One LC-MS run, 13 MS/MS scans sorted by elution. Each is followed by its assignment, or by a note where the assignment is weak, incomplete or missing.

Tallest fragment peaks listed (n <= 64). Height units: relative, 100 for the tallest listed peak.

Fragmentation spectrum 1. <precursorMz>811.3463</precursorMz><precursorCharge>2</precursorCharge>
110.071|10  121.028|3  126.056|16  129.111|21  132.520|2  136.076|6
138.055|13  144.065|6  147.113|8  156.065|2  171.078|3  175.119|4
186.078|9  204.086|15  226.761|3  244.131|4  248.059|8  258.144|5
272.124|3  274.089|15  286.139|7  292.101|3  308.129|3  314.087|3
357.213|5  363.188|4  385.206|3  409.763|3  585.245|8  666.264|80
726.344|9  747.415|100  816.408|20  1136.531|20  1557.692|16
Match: not identified
Measured neutral mass: 1620.678 Da

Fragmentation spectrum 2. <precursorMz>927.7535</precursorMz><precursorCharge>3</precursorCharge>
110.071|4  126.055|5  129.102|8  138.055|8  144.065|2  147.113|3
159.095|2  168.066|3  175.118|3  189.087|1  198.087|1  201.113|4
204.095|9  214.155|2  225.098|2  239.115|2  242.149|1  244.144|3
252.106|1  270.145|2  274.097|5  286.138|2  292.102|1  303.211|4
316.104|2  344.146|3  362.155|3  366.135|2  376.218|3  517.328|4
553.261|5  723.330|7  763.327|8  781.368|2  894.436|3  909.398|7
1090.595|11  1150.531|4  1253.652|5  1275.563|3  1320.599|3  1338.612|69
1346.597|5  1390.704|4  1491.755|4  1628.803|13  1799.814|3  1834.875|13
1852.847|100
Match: no confident match
Measured neutral mass: 2780.239 Da

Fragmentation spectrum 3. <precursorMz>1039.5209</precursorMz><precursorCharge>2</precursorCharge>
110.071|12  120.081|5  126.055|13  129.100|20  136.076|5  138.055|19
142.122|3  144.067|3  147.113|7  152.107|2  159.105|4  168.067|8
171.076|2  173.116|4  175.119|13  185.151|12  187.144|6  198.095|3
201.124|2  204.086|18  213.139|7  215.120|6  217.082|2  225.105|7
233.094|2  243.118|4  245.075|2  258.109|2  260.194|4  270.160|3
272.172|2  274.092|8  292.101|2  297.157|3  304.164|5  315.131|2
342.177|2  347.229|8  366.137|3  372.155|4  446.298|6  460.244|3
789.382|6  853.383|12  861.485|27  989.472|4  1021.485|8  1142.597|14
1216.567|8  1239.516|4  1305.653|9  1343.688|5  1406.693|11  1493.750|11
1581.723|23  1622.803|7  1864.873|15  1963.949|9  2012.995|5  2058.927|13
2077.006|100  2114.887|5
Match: unknown
Measured neutral mass: 2077.027 Da

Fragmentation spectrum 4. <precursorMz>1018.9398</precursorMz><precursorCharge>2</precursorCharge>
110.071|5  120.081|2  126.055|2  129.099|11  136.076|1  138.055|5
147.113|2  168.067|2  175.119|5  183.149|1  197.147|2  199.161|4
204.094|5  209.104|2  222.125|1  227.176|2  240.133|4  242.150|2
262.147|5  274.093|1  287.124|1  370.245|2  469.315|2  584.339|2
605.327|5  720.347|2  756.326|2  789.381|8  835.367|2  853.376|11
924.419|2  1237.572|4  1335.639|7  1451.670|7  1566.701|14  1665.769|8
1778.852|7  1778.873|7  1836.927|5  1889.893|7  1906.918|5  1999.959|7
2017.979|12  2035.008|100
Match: no peptide assigned
Measured neutral mass: 2035.865 Da

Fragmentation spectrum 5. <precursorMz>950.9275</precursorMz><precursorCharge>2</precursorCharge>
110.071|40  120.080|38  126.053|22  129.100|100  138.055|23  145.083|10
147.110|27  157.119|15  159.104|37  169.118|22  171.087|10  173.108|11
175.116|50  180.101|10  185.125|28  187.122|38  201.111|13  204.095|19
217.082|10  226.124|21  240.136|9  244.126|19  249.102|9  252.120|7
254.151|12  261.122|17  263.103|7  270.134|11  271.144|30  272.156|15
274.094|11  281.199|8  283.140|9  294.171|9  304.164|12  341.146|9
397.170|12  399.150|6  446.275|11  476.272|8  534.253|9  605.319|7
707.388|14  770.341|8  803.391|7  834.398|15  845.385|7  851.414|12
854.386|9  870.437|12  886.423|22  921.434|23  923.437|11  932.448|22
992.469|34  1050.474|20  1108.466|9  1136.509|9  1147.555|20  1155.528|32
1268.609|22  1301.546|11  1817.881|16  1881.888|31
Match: FSPDGELYASGSEDGTLR [highly likely]
Modifications: none
Mass error: -4.3 ppm
Measured neutral mass: 1899.840 Da
Assigned peaks: 120.080 = imm F, 175.116 = y(1), 304.164 = a(3), 399.150 = internal PDGE, 446.275 = y(4), 834.398 = y(8), 921.434 = y(9), 992.469 = y(10), 1155.528 = y(11), 1268.609 = y(12)

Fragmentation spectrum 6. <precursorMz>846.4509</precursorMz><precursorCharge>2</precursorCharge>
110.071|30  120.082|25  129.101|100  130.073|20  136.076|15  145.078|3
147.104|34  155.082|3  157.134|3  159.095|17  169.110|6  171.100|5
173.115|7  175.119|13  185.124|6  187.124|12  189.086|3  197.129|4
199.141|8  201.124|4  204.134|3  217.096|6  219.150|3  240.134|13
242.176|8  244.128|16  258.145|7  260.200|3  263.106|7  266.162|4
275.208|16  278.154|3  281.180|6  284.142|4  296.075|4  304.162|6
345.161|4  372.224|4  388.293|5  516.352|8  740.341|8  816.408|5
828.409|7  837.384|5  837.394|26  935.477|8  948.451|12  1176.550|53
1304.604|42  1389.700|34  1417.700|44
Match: IGDDYIRDLDQLKK [about even]
Measured neutral mass: 1690.887 Da
Assigned peaks: 129.101 = y(1)-H2O, 136.076 = imm Y, 258.145 = a(3), 275.208 = y(2), 388.293 = y(3), 516.352 = y(4), 948.451 = b(8), 1176.550 = b(10), 1304.604 = b(11), 1389.700 = a(12), 1417.700 = b(12)

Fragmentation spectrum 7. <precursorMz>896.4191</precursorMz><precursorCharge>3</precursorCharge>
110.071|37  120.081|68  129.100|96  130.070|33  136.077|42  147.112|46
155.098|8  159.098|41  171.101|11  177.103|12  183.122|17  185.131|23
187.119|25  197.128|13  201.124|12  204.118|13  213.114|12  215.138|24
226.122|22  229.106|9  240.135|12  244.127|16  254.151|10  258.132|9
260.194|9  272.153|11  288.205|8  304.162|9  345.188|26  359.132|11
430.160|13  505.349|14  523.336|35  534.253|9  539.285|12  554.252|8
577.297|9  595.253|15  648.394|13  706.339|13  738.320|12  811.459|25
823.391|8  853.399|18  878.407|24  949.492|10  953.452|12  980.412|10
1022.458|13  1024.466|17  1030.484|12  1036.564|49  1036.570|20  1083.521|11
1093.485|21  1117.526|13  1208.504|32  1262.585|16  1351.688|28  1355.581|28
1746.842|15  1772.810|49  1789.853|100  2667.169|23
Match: none found
Measured neutral mass: 2686.235 Da

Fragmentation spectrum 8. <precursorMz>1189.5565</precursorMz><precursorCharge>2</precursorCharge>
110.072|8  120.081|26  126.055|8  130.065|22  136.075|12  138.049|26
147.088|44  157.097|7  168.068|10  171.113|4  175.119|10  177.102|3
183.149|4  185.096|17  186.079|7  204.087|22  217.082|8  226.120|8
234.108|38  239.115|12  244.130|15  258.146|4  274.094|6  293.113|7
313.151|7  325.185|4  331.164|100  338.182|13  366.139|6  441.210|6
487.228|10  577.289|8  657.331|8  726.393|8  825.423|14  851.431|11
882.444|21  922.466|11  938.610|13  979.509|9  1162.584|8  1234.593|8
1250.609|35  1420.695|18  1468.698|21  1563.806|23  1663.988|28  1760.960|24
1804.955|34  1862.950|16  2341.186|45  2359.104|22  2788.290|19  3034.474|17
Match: no peptide assigned
Measured neutral mass: 2377.098 Da

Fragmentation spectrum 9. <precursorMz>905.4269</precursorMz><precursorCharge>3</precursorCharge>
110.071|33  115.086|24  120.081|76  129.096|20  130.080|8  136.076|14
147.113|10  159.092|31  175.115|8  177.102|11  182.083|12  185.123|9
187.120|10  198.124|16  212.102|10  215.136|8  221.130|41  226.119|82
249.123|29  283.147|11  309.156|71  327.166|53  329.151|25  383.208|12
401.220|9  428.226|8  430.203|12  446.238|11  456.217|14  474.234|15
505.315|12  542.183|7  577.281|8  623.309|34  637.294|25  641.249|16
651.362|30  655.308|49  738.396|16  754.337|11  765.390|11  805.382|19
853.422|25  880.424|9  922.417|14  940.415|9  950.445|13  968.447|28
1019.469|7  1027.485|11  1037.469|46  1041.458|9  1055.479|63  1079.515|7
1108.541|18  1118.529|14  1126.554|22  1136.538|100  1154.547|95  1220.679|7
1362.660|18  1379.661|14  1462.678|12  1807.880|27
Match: no peptide assigned
Measured neutral mass: 2713.259 Da

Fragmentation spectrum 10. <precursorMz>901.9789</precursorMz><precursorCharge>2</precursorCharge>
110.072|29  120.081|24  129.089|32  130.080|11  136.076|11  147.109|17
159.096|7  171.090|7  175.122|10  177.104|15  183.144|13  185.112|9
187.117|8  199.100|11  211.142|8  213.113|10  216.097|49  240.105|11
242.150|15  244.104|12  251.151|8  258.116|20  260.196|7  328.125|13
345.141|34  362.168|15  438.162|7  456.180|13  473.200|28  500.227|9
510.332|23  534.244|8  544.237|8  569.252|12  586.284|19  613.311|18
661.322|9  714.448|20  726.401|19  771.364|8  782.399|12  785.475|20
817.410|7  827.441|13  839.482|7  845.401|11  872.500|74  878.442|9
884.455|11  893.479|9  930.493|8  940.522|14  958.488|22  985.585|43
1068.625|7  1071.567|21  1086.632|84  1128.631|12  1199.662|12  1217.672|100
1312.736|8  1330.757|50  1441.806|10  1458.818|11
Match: none found
Measured neutral mass: 1801.943 Da

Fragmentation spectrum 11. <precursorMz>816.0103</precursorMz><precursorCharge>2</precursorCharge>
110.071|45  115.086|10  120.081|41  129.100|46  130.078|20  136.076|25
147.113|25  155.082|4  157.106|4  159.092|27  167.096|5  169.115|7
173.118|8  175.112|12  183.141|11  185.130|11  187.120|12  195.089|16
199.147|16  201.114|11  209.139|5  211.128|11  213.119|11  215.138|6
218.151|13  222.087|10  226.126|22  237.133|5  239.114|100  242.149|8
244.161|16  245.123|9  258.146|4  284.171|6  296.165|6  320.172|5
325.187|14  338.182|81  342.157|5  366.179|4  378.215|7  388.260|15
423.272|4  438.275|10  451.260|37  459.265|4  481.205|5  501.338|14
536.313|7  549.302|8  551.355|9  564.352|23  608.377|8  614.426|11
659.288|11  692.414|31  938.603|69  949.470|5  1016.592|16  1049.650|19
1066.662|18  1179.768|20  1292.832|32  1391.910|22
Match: THVLLQPQVILGIAK with an M+1 precursor [highly likely]
Modifications: none
Measured neutral mass: 1630.006 Da (M+1 peak)
Assigned peaks: 110.071 = imm H, 147.113 = y(1), 185.130 = internal IA, 209.139 = internal HV-CO, 218.151 = y(2), 237.133 = internal HV, 239.114 = b(2), 242.149 = internal LQ, 320.172 = b(3)-H2O, 325.187 = internal PQV, 338.182 = b(3), 388.260 = y(4), 438.275 = internal PQVI, 459.265 = b(8) 2+, 501.338 = y(5), 551.355 = internal PQVIL, 564.352 = b(5), 608.377 = internal PQVILG, 614.426 = y(6), 692.414 = b(6), 938.603 = y(9), 1016.592 = b(9), 1049.650 = y(10)-NH3, 1066.662 = y(10), 1292.832 = y(12), 1391.910 = y(13)

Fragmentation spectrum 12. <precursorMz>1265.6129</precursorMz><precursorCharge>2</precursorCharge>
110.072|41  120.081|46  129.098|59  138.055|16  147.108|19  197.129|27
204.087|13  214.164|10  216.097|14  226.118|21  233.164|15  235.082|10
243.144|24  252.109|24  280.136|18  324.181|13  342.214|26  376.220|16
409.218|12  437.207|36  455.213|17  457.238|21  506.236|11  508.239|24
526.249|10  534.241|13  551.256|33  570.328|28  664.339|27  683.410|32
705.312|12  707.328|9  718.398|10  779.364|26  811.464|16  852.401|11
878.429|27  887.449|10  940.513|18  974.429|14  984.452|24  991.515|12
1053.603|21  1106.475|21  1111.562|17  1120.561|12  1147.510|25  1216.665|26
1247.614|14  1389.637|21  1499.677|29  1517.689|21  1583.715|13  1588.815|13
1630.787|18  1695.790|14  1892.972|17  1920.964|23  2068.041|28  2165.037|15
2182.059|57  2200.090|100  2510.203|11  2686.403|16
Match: not identified
Measured neutral mass: 2529.211 Da

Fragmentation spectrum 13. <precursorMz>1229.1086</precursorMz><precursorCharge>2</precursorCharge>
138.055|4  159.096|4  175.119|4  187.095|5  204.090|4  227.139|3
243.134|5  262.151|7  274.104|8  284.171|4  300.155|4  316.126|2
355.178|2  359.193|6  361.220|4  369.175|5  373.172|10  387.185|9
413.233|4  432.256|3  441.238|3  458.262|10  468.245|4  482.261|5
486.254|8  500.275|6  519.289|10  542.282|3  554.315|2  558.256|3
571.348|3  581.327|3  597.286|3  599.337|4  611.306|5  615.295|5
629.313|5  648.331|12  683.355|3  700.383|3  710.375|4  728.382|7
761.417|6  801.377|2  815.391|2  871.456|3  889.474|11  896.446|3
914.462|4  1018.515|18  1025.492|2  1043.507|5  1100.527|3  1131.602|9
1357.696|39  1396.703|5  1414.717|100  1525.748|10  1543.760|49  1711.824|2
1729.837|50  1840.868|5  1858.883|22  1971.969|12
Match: ELKEDISSSNDAGGLAALEHMLR with an M+1 precursor [more likely than not]
Measured neutral mass: 2456.203 Da (M+1 peak)
Assigned peaks: 175.119 = y(1), 243.134 = b(2), 482.261 = b(4)-H2O, 500.275 = b(4), 597.286 = b(5)-H2O, 615.295 = b(5), 710.375 = b(6)-H2O, 728.382 = b(6), 1043.507 = y(20) 2+, 1711.824 = y(17)-NH3

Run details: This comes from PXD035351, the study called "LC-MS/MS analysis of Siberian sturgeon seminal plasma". Species of origin: Acipenser baerii. Seminal plasma by double centrifugation, 3 kDa concentration; TCEP reduction, MMTS alkylation, trypsin digestion, HLB desalting; Evosep One with C18 column, Orbitrap Exploris 480 DDA HCD, four MS1 ranges (350-600, 600-800, 800-1400, 350-1400 m/z). Sample conditions: material: seminal plasma; treatment: LH-RH injection. The protease used was trypsin. Instrument: Orbitrap Exploris 480.